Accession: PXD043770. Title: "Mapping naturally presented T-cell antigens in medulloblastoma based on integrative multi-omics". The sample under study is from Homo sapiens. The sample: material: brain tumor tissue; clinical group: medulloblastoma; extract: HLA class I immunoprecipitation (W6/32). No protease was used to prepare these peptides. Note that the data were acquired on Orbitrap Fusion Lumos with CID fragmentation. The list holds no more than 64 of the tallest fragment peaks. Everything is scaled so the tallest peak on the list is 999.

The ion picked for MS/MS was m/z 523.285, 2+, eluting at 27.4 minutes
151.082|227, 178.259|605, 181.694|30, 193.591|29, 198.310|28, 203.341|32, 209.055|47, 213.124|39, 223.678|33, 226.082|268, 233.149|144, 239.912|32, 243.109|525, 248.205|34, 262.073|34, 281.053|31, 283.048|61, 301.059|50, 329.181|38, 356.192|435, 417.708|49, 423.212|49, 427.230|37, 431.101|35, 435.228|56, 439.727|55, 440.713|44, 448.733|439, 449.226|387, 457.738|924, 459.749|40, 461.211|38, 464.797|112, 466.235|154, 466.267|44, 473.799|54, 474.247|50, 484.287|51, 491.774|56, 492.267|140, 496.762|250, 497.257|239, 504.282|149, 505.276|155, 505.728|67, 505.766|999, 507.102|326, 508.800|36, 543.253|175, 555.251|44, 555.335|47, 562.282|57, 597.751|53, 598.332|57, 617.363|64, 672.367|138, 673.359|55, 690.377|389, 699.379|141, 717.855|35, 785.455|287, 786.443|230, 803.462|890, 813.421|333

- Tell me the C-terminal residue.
  L/I (leucine or isoleucine).

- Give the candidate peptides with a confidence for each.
  * NQLKNTNTI (confidence 99%)

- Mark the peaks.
  233.149: y_2 +TI | 562.282: y_5 +NTN | 690.377: y_6 +K | 803.462: y_7 +L | 466.267: y_8^2 +Q | 243.109: b_2 +NQ | 356.192: b_3 +L | 484.287: b_4 +K | 598.332: b_5 +N | 699.379: b_6 +T | 813.421: b_7 +N | 457.738: b_8^2 +T | 329.181: y_3-18 | 672.367: y_6-18 | 785.455: y_7-18 | 786.443: y_7-17 | 226.082: b_2-17 | 448.733: b_8-18^2 | 449.226: b_8-17^2

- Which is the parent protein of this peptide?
  Probable ATP-dependent RNA helicase DDX6 (DDX6, P26196), residues 43 to 51.

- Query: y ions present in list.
  y2, y5, y6, y7 and y8.

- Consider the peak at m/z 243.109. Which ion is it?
  m/z 243.109 is due to b_2, that is, the first 2 residues (NQ), charge 1+.

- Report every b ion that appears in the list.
  b2, b3, b4, b5, b6, b7 and b8.